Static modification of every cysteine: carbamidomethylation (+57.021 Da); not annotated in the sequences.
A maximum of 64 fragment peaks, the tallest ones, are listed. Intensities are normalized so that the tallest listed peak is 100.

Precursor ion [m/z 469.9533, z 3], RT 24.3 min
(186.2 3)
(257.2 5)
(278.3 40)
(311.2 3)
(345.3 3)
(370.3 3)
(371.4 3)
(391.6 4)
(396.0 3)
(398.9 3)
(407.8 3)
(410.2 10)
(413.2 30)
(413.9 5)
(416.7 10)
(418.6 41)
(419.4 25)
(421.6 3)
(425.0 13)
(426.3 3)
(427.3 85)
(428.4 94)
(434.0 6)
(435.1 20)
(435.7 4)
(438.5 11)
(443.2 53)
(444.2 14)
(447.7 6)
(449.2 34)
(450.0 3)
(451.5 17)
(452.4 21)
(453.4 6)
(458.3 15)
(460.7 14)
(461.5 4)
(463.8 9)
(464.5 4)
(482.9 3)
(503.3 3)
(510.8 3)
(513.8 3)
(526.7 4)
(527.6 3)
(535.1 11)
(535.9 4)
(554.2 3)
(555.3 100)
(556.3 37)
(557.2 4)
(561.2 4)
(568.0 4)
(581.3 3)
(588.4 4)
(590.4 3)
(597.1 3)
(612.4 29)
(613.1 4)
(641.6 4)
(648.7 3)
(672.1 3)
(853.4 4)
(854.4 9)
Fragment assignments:
| m/z | ion |
|---|---|
| 345.3 | y3 +AVR |
| 458.3 | y4 +I |
| 555.3 | y5 +P |
| 854.4 | y8 +NNA |
| 612.4 | y12^2+ |
| 370.3 | b4 |
| 554.2 | b6 +IA |
| 853.4 | b9 +NNA |
| 427.3 | b9^2+ |
| 568.0 | b12^2+ +PIA |
| 556.3 | y5 isotope |
Sequences that fit:
- LAGKIANNAPIAVR | 99%
Mods: none
Molecular formula: C62H110N20O17
Precursor error: +1.6 ppm
Share of listed intensity explained: 33%
Backbone bonds with an ion: 7 of 13
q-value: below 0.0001

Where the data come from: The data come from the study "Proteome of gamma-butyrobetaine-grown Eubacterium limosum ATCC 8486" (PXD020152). The sample material stems from Eubacterium limosum. Digestion enzyme: trypsin. Mass spectrometer used: Orbitrap Fusion. Fragment masses are of low resolution, good to about 0.5 m/z.